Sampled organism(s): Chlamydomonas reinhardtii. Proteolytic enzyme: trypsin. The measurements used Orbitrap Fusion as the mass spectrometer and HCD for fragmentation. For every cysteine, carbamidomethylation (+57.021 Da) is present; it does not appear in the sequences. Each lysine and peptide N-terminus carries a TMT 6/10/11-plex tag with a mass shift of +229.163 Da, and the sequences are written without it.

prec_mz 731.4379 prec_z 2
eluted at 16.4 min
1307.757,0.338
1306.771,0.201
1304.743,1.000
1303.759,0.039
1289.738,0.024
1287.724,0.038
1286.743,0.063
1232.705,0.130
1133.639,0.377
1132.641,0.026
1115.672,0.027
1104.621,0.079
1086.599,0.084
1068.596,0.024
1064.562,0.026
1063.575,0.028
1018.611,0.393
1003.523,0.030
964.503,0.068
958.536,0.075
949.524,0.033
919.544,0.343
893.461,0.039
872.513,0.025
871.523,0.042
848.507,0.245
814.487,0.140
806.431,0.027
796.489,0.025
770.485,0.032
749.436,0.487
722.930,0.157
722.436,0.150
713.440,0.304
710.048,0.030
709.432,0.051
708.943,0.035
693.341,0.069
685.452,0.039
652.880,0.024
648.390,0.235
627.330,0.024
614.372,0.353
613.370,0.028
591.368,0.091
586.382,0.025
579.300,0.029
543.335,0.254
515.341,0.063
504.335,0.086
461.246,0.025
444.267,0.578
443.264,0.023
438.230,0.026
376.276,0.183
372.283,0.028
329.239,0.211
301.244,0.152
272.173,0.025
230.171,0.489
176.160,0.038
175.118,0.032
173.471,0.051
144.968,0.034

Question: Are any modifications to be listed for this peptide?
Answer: Modifications to report: none.

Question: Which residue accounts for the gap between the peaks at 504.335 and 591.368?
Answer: Gap of 87.033 observed, consistent with residue mass 87.032 for serine (S).

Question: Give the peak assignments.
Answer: 444.267 b_2, 230.171 tag ion, 749.436 y_5, 1018.611 y_8, 1133.639 y_9, 614.372 b_4, 919.544 y_7, 713.440 b_5, 543.335 b_3, 848.507 y_6, 648.390 y_4, 329.239 b_1, 376.276 y_1, 722.930 p-17^2+, 301.244 a_1, 722.436 p-18^2+, 814.487 b_6, 591.368 y_3, 504.335 y_2, 1086.599 b_9, 958.536 b_8, 515.341 a_3, 1068.596 b_9-18

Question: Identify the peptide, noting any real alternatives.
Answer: VDVAVTGSQK
Assignment confidence: 99%

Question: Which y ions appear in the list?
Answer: y1, y2, y3, y4, y5, y6, y7, y8 and y9.

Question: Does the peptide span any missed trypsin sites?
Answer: Zero missed sites.